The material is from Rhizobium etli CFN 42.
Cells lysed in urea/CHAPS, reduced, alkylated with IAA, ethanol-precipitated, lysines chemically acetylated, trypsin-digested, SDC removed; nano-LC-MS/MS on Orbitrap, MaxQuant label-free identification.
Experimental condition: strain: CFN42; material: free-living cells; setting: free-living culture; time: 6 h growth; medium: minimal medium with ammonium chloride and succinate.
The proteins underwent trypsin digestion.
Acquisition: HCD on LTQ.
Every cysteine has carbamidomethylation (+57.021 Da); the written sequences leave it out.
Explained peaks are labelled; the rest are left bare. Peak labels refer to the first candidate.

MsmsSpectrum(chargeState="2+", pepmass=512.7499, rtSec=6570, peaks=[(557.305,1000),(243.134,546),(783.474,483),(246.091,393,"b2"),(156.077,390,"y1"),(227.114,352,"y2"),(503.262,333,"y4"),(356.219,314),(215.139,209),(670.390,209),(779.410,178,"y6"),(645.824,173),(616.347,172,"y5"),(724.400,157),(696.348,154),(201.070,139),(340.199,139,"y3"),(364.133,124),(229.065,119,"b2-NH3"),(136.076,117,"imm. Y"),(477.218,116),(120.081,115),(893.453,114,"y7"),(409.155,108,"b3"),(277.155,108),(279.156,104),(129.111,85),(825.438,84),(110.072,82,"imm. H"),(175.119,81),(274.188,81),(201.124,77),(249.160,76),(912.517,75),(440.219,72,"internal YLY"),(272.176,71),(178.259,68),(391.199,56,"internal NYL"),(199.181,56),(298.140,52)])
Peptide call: MNYLYLAH - secure, 99%
Modifications: none | Calculated monoisotopic mass: 1023.4848 Da | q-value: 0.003 | Protein match: GguC protein (gguC, Q2K5F8) | Residues: 228-235 | Species: Rhizobium etli